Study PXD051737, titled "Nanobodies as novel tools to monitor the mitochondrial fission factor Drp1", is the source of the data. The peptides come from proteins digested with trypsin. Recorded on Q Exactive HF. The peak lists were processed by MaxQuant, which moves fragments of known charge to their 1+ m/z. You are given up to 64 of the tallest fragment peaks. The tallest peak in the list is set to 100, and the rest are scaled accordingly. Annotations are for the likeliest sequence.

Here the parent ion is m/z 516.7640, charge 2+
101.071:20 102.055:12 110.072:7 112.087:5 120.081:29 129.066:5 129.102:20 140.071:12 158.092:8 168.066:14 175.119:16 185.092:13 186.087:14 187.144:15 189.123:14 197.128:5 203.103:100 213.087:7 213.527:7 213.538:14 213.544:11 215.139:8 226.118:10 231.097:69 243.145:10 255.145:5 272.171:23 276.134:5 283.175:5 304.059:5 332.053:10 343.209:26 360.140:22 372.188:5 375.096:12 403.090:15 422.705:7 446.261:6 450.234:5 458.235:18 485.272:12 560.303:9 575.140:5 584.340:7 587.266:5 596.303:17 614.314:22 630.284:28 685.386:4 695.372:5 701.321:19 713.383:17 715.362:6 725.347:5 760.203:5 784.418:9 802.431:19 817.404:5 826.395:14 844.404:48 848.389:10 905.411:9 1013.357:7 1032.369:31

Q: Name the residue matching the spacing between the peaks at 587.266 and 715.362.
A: It works out to 128.096, which fits lysine (K) (residue mass 128.095).

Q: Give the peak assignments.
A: 203.10: a2 | 231.10: b2 | 844.40: b7 | 360.14: b3 | 802.43: y7 | 189.12: y2 | 826.40: b7-H2O | 102.06: imm. E | 485.27: internal ELNK | 784.42: y7-H2O | 560.30: y5 | 422.71: b7²⁺ | 213.09: b2-H2O | 715.36: b6 | 446.26: y4 | 587.27: b5 | 372.19: internal NKE

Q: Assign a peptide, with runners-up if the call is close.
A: TEELNKEVA
Certainty: very high, 99%

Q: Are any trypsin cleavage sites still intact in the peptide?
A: 1; cleavage was missed after K6.

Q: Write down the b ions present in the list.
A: b2, b3, b5, b6 and b7.

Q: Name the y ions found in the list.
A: y2, y4, y5 and y7.

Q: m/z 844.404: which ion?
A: Peak at m/z 844.404, assigned b7: the first 7 residues (TEELNKE), charge 1+.